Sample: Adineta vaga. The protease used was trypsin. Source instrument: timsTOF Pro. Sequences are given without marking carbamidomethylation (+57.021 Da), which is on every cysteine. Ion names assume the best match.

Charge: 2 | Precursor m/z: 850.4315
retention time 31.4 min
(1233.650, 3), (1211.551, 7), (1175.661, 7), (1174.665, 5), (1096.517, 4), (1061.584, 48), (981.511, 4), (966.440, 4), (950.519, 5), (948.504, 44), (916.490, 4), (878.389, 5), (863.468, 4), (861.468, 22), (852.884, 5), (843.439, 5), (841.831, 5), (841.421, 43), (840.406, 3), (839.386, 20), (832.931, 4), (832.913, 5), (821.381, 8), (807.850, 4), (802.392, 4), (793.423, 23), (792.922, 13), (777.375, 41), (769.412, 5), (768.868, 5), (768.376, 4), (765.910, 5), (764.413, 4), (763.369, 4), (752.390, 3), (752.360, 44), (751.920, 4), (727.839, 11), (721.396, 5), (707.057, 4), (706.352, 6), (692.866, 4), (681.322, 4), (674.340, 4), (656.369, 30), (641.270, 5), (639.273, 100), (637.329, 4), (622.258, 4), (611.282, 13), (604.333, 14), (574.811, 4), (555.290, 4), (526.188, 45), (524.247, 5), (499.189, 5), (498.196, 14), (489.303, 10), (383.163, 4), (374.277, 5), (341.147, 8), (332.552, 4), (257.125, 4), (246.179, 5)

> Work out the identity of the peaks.
y2: 246.179
y3: 374.277
y4: 489.303
y5: 604.333
y8: 861.468
y9: 948.504
y10: 1061.584
y11: 1174.665
y12^2: 656.369
y14^2: 764.413
y15^2: 792.922
b5: 526.188
b6: 639.273
b7: 752.360
b8: 839.386
b11: 1096.517
b12: 1211.551
b14^2: 727.839
b15^2: 777.375
b8-18: 821.381
b9-18: 878.389
b15-18^2: 768.376
b15-17^2: 768.868
a5: 498.196
a6: 611.282
prec-18^2: 841.421
y15^2 13C: 793.423
y11 13C: 1175.661

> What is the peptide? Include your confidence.
DGSEHIISGSIDDKVK - 99%

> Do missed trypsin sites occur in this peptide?
The peptide has 1, after K14.